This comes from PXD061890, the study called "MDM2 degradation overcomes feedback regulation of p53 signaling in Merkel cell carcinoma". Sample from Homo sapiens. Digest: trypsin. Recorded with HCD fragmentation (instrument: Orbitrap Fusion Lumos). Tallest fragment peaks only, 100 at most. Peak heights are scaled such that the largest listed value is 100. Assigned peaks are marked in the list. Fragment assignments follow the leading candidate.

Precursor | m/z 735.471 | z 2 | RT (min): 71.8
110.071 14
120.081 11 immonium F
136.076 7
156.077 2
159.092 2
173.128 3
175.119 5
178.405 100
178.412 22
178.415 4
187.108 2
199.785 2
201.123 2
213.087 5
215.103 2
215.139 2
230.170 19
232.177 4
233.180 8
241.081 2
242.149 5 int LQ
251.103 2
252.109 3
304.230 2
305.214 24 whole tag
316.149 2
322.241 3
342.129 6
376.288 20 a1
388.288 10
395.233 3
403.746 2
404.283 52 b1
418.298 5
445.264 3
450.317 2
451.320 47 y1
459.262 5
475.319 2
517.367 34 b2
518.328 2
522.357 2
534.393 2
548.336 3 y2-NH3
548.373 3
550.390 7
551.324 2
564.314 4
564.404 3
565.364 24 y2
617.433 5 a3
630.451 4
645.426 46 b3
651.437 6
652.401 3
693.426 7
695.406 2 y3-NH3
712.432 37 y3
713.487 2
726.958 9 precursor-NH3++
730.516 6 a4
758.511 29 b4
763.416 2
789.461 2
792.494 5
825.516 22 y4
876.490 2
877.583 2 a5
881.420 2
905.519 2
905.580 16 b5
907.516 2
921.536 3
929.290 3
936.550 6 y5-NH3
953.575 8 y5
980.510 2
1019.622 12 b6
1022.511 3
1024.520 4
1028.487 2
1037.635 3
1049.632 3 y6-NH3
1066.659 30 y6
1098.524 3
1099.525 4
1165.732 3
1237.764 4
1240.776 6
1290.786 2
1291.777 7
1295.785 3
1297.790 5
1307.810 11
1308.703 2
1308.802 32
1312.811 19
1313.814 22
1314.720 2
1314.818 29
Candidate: [+304.2071]-VLQIFNK[+304.2071], almost certain, 99%
PTMs: a TMTpro tag on the N-terminus and a TMTpro tag on K7; Molecular formula: C57[13C]14H118N12[15N]4O16; Explained intensity: 47%; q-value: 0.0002; Species: Homo sapiens; Measured neutral mass: 1468.927 Da